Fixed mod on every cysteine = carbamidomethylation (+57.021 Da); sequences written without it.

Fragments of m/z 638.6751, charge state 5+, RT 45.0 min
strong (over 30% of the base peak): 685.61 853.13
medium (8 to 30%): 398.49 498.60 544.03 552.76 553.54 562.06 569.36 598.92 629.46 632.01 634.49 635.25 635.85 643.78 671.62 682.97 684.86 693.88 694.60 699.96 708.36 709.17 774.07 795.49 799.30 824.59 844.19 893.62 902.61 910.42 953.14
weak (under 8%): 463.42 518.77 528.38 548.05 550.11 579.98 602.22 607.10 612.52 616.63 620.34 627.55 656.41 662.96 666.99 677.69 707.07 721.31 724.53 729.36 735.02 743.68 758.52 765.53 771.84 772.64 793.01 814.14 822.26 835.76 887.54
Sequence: [+42.0106]-AYHRHSGPSSYTVGTMSDRFDCHYCR [confident]
Mods: acetylation on the N-terminus; Error: -0.3 ppm; Explained intensity: 34%; Bond coverage: 9 of 25; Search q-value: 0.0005; Protein: Four and a half LIM domains protein 1 (FHL1, A0A6J0V5X6); Position in protein: 2-27; Species: Pogona vitticeps
Labelled peaks: y4 635.25 | y5 795.49 | y6 910.42 | y10²⁺ 708.36 | y12²⁺ 824.59 | y13²⁺ 853.13 | y14²⁺ 902.61 | y15²⁺ 953.14 | b10²⁺ 562.06 | b12²⁺ 693.88 | b14²⁺ 771.84 | b21³⁺ or y20³⁺ 799.30

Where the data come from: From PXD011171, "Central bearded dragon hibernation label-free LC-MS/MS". This one is from Pogona vitticeps. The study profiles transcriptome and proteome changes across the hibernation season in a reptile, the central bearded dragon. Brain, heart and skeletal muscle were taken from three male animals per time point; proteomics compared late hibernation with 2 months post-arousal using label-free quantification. The digest was prepared with trypsin. The instrument in this experiment was Orbitrap Fusion Lumos. Fragment m/z values are accurate only to about 0.5.